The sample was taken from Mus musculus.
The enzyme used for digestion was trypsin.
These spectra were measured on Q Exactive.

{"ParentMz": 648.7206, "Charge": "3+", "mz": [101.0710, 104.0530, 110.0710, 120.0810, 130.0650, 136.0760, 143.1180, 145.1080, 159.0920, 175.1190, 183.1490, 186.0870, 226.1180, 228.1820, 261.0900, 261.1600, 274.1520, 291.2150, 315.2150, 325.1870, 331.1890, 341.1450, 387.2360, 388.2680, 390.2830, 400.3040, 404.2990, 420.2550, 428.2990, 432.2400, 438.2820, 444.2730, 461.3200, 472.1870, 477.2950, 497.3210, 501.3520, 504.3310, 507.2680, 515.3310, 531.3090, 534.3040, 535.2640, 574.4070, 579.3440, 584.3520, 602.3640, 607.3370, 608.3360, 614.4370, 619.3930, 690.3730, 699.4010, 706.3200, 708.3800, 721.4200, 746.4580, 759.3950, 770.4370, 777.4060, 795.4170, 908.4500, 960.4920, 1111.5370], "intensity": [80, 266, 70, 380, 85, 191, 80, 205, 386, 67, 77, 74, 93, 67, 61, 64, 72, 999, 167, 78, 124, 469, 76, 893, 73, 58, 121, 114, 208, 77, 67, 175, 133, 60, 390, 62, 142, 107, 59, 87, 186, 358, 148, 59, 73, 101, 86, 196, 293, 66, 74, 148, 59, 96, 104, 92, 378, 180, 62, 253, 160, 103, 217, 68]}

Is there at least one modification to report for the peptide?
Modified: yes (an iTRAQ 4-plex tag on the N-terminus and an iTRAQ 4-plex tag on K14).

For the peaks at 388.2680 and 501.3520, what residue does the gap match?
It works out to 113.0840, which fits leucine or isoleucine (L/I) (residue mass 113.0841).

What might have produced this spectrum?
(itraq4)-EIFLVPQDMIILPK(itraq4), very strong

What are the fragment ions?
{"y1+": 291.22, "y2+": 388.27, "y3+": 501.35, "y4+": 614.44, "b1+": 274.15, "b2+": 387.24, "b3+": 534.30, "b5+": 746.46, "int(VPQ)": 325.19, "int(PQD)": 341.15, "int(PQDM)": 472.19, "immonium Q": 101.07, "immonium M": 104.05, "immonium F": 120.08, "whole tag": 145.11}